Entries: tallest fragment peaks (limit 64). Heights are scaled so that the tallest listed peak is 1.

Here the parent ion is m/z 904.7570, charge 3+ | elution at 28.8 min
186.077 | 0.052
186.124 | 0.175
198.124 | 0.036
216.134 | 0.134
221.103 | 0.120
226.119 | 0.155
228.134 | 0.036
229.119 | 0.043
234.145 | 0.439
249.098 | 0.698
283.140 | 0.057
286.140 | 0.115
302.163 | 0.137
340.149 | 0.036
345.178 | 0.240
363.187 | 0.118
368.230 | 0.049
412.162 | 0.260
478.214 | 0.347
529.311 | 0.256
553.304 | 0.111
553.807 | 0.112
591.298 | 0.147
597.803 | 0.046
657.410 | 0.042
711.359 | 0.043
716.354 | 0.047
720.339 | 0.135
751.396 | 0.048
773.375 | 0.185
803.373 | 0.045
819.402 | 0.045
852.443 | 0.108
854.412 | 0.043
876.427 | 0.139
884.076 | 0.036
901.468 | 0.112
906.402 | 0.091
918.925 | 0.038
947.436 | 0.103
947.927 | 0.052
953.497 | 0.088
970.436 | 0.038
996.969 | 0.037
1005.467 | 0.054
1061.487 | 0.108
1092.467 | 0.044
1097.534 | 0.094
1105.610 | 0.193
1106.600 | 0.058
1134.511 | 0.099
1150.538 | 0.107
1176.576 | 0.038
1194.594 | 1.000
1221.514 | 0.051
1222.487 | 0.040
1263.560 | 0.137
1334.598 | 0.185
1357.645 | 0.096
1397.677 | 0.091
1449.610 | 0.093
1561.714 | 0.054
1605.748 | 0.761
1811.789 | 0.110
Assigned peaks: y2 +SK at 234.145; y3 +E at 363.187; y4 +D at 478.214; y5 +I at 591.298; y6 +E at 720.339; y7 +V at 819.402; y8 +G at 876.427; y9 +E at 1005.467; y10 +E at 1134.511; y11 +E at 1263.560; y12 +A at 1334.598; y17 at 1811.789; y17^2 at 906.402; y18^2 +K at 970.436; b1 +[Carbamidomethyl]-K at 186.124; b8 at 773.375; b9 +K at 901.468; b17^2 at 854.412; b18^2 +E at 918.925; b19^2 +G at 947.436; b20^2 +V at 996.969; b21^2 +E at 1061.487; y2-18 at 216.134; y3-18 at 345.178; b2-17 at 226.119; b3-17 at 283.140; b4-18^2 at 198.124; b15-18^2 at 716.354; b16-17 at 1561.714; int. GGL at 228.134; int. VE at 229.119; int. EGV at 286.140
Leading candidate: [Carbamidomethyl]-KGGLSTGDKPGGEHAEEEGVEIDESK (0.50); K[Carbamidomethyl]GGLSTGDKPGGEHAEEEGVEIDESK (0.25)
Precursor neutral mass: 2711.249 Da

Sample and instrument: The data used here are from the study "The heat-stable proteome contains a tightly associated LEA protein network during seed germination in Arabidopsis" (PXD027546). Organism: Arabidopsis thaliana. The study follows Arabidopsis seed germination over 72 hours, from dry seed through 24, 36, 48, 60 and 72 hours after imbibition. It focuses on the heat-stable proteome, including late embryogenesis abundant proteins, alongside primary metabolites. Three biological replicates per time point were used for proteomics. The sample: strain: Col-0; genotype: wild type; extract: heat-stable protein fraction. The protease used was trypsin. Instrument: Q Exactive HF; fragmentation: HCD.